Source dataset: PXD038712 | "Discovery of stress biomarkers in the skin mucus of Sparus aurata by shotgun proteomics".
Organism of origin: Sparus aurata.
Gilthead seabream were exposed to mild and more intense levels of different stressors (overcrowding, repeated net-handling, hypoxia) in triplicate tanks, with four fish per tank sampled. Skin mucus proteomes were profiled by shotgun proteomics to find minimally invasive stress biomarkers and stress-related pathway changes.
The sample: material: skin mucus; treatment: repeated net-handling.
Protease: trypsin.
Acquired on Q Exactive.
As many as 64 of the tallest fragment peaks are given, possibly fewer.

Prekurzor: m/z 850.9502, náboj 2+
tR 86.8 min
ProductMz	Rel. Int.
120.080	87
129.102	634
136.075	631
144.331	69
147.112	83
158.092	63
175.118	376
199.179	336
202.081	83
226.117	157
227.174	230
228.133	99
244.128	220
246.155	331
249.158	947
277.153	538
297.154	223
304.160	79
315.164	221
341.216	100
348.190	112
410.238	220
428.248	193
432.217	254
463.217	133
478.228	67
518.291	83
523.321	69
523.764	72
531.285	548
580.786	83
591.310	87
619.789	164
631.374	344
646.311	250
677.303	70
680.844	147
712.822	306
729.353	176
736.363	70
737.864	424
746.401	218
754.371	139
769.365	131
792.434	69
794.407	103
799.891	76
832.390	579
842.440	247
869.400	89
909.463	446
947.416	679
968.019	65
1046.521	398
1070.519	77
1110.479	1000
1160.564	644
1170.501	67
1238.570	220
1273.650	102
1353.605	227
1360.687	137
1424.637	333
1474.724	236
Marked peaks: 175.118 y1 | 304.160 y2 | 518.291 y4 | 631.374 y5 | 746.401 y6 | 909.463 y7 | 1046.521 y8 | 523.764 y8 2+ | 1160.564 y9 | 580.786 y9 2+ | 1273.650 y10 | 1360.687 y11 | 680.844 y11 2+ | 1474.724 y12 | 737.864 y12 2+ | 794.407 y13 2+ | 227.174 b2 | 341.216 b3 | 428.248 b4 | 792.434 b7 | 1070.519 b9 | 158.092 y1-NH3 | 729.353 y12-NH3 2+ | 410.238 b4-H2O | 523.321 b5-H2O | 199.179 a2 | 842.440 parent-NH3 2+ | 202.081 NS internal | 228.133 IN internal | 297.154 INS-H2O internal | 315.164 INS internal | 136.075 Imm-Y
Candidate: LINSINHYDLTIER - secure, 99%
Intensity explained: 44%
Bonds covered: 12 of 13
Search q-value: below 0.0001
Protein: 5'-nucleotidase, cytosolic IB b (LOC115574610, A0A671Y2P5)
Location: 166-179
Taxon: Sparus aurata
Measured neutral mass: 1699.886 Da
Residues the ladder does not order: T11-I12
Another precursor seems to contribute: YLADKYDWDVGEAR (2+), giving 246.155 y2 | 277.153 b2 | 348.190 b3 | 432.217 y4 | 463.217 b4 | 531.285 y5 | 591.310 b5 | 646.311 y6 | 754.371 b6 | 832.390 y7 | 869.400 b7 | 947.416 y8 | 1110.479 y9 | 1170.501 b9 | 1238.570 y10 | 1353.605 y11 | 1424.637 y12